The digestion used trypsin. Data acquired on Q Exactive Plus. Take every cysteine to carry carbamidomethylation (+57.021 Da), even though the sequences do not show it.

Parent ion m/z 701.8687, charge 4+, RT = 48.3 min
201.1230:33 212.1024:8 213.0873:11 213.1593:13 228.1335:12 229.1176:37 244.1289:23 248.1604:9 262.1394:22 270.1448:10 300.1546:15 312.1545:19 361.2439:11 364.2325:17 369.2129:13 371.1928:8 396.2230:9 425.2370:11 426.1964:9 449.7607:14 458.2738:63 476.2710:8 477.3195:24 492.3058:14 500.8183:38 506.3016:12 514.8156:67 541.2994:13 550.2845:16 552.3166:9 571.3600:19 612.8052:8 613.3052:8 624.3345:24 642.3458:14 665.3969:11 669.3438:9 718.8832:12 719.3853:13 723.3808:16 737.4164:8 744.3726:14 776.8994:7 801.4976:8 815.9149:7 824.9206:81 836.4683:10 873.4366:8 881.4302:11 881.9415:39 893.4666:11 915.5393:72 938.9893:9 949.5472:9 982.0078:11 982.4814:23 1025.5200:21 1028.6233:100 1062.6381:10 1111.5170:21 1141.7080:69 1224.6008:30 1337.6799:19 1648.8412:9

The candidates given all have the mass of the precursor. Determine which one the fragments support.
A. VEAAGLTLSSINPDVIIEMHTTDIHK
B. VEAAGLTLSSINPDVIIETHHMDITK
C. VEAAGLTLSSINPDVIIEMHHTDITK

B, VEAAGLTLSSINPDVIIETHHMDITK.

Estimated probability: 99%
Peak assignments:
248.16 y2
361.24 y3
476.27 y4
744.37 y6
881.43 y7
982.48 y8
1111.52 y9
1224.60 y10
612.81 y10^2
1337.68 y11
669.34 y11^2
718.88 y12^2
1648.84 y14
824.92 y14^2
550.28 y14^3
881.94 y15^2
982.01 y17^2
1025.52 y18^2
229.12 b2
300.15 b3
371.19 b4
541.30 b6
642.35 b7
815.91 y14-H2O^2
873.44 y15-NH3^2
624.33 b7-H2O
737.42 b8-H2O
201.12 a2
312.15 PDV internal
425.24 PDVI internal
426.20 NPDV internal
613.31 y10^2 isotope
719.39 y12^2 isotope